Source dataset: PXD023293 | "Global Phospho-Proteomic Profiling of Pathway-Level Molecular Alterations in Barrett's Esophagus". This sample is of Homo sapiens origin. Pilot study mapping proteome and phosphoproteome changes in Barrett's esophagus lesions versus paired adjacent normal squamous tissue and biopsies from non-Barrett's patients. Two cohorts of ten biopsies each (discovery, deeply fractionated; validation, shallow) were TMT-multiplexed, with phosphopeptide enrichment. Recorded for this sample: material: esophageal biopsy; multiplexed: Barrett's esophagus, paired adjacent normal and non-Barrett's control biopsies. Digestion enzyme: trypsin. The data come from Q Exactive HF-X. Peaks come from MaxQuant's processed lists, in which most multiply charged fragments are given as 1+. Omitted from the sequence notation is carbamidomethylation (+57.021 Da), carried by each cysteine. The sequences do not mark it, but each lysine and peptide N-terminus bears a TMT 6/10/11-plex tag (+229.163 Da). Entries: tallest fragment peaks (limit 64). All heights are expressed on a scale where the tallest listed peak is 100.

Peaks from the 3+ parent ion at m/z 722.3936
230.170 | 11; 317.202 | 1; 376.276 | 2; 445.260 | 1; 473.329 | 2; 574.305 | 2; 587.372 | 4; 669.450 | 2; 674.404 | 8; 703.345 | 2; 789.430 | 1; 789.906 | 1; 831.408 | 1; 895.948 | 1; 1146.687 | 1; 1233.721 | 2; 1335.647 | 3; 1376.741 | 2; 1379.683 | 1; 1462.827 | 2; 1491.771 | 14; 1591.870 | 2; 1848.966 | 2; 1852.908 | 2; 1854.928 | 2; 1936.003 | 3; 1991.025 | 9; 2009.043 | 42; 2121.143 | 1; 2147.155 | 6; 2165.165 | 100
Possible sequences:
#1 SGAEEQTSKDSPNK (confident, 99%)
PTMs: only the fixed ones
Molecular formula: C82[13C]12H156N21[15N]3O33
Calculated monoisotopic mass: 2164.1580 Da
Precursor error: +0.4 ppm
Backbone bonds with an ion: 11 of 13
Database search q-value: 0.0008
Protein's organism: Homo sapiens
Observed mass: 2164.159 Da
Labelled peaks:
- 376.276: y1
- 587.372: y3
- 674.404: y4
- 789.430: y5
- 1146.687: y6
- 1233.721: y7
- 1462.827: y9
- 1591.870: y10
- 1848.966: y13
- 317.202: b1
- 445.260: b3
- 574.305: b4
- 703.345: b5
- 831.408: b6
- 1376.741: b9
- 1491.771: b10
- 789.906: b11 2+
- 2165.165: p
- 230.170: intact tag